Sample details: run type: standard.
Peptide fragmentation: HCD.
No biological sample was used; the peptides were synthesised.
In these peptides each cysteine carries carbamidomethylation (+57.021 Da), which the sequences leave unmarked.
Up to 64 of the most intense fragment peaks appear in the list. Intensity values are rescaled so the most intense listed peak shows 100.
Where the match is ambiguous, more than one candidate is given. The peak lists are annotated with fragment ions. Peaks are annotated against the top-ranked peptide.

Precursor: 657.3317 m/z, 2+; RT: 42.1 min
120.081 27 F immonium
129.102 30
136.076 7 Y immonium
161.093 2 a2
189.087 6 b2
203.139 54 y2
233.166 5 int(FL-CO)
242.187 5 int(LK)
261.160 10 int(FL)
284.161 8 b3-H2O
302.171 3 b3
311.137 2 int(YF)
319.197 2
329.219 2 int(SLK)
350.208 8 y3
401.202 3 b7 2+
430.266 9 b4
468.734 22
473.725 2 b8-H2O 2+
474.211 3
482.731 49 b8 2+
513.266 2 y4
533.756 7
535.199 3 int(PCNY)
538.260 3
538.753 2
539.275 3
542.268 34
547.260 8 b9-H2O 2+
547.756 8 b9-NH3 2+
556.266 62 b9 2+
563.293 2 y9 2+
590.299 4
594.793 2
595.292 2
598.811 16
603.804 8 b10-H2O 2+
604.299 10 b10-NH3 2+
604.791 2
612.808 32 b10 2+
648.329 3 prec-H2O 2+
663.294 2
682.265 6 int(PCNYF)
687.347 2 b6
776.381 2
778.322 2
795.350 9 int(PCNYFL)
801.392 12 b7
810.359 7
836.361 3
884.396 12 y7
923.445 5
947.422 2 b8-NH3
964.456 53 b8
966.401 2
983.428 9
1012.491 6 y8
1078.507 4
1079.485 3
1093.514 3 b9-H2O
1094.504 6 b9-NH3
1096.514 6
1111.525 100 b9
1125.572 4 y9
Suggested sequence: TSLKPCNYFLA
Certainty: almost certain
PTMs: only the fixed ones
Elemental formula: C60H92N14O17S
Error: +0.2 ppm
Matched intensity: 76%
Backbone bonds with an ion: 8 of 10
Observed mass: 1312.649 Da